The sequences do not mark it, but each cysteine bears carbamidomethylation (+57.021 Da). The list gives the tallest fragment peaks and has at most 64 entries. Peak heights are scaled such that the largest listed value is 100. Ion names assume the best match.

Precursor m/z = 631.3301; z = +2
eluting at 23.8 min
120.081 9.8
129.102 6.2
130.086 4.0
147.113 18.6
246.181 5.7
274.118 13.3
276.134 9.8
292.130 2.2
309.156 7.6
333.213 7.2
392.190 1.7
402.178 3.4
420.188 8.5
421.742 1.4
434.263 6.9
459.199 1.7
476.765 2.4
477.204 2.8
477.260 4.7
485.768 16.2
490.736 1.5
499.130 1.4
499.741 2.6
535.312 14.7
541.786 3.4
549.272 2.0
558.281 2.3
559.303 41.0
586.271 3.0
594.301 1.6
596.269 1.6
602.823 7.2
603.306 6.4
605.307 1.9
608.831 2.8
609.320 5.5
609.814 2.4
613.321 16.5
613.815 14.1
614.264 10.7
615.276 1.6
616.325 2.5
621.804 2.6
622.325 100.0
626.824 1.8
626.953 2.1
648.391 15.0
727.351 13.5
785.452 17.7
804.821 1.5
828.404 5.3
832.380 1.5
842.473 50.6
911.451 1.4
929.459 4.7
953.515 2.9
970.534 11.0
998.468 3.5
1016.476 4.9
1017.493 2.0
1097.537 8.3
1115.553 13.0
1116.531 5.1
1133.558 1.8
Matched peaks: 147.113 is y1, 246.181 is y2, 333.213 is y3, 434.263 is y4, 535.312 is y5, 648.391 is y6, 785.452 is y7, 842.473 is y8, 421.742 is y8++, 970.534 is y9, 485.768 is y9++, 559.303 is y10++, 602.823 is y11++, 292.130 is b3, 420.188 is b4, 477.204 is b5, 614.264 is b6, 727.351 is b7, 828.404 is b8, 929.459 is b9, 1016.476 is b10, 1115.553 is b11, 558.281 is b11++, 129.102 is y1-H2O, 130.086 is y1-NH3, 953.515 is y9-NH3, 476.765 is y9-H2O++, 477.260 is y9-NH3++, 594.301 is y11-NH3++, 274.118 is b3-H2O, 402.178 is b4-H2O, 459.199 is b5-H2O, 596.269 is b6-H2O, 911.451 is b9-H2O, 998.468 is b10-H2O, 499.741 is b10-H2O++, 1097.537 is b11-H2O, 549.272 is b11-H2O++, 392.190 is a4, 586.271 is a6, 622.325 is p-H2O++, 276.134 is int(FQ), 120.081 is imm(F)
Assignment: GSFQGHLTTSVK
Estimated probability: 99%
Chemical formula: C55H88N16O18
Calculated mass: 1260.6463 Da
Precursor mass error: -0.5 ppm
Explained intensity: 84%
Residues whose order the peaks leave open: none

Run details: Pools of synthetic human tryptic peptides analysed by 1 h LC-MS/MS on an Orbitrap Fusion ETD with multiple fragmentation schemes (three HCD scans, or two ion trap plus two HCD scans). Sample conditions: run type: standard. Fragmented using HCD. Source: synthetic peptides.